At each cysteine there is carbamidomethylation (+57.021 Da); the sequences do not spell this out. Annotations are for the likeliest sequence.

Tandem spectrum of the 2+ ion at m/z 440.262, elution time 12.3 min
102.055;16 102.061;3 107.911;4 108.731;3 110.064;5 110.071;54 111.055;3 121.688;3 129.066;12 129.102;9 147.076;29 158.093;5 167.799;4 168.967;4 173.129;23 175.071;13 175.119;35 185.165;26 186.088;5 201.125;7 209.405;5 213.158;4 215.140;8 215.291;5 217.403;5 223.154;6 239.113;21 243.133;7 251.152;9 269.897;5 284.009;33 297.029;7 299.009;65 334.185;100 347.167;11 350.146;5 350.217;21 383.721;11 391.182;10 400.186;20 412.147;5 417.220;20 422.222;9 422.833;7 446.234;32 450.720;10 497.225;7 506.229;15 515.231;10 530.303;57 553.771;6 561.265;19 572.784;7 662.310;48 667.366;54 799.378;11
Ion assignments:
| m/z | ion |
|---|---|
| 175.119 | y_1+ +R |
| 417.220 | y_3+ +QN |
| 530.303 | y_4+ +L |
| 667.366 | y_5+ +H |
| 334.185 | y_5++ |
| 383.721 | y_6++ +V |
| 213.158 | b_2+ +LV |
| 350.217 | b_3+ +H |
| 158.093 | y_1-NH3+ |
| 400.186 | y_3-NH3+ |
| 223.154 | b_4-H2O++ |
| 185.165 | a_2+ |
| 251.152 | int HL |
| 110.071 | immonium H |
Assignment: LVHLQNR [very strong, 98%]
Calculated mass: 878.5086 Da | Matched intensity: 45% | Cleavages seen: 5 of 6 | From protein: HTH cro/C1-type domain-containing protein (VC_A0271, Q9KMP9) | Residues: 83-89 | Protein's organism: Vibrio cholerae | Measured neutral mass: 878.509 Da | Residues whose order the peaks leave open: Q5-N6
Further peaks fit a co-eluting peptide: SSIETHTDVGDR (3+, m/z 439.54): b_2+ 175.071, y_3+ 347.167, y_4+ 446.234, y_5+ 561.265, y_6+ 662.310

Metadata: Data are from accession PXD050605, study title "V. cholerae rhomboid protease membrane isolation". The origin of the sample is Vibrio cholerae O1 biovar El Tor str. N16961. Sample details: strain: N16961; material: membrane fraction; fraction: gel band 10. Digested with trypsin. The instrument in this experiment was Orbitrap Fusion Lumos.